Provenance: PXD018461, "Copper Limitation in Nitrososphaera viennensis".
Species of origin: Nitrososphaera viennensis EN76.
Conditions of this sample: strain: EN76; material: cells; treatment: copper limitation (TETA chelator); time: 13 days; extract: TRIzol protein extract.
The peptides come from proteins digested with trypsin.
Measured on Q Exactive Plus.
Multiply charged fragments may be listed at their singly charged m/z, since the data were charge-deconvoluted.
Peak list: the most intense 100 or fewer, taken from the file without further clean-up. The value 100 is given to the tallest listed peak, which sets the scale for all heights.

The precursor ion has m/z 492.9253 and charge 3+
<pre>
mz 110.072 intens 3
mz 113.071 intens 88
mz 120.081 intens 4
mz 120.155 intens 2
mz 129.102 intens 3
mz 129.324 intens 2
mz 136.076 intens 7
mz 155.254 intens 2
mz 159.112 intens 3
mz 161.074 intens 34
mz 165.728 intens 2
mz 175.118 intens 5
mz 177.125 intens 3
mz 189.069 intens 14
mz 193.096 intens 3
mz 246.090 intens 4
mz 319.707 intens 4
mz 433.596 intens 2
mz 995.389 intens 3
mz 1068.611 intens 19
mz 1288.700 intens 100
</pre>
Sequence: GMGYTVTERPIPR 0.90
Modified residues: none
Calculated monoisotopic mass: 1475.7555 Da
Mass error: -1.0 ppm
Matched intensity: 61%
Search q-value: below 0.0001
Source protein: Branched-chain-amino-acid aminotransferase (ilvE1, A0A060HE93)
Protein positions: 229-241
Organism: Nitrososphaera viennensis
Observed mass: 1475.754 Da
Residues the ladder does not order: G1-M2, T5-E8, R9-P12
Peak labels: 136.076 imm. Y, 161.074 a2, 175.118 y1, 189.069 b2, 246.090 b3, 319.707 y5²⁺, 1068.611 y9, 1288.700 y11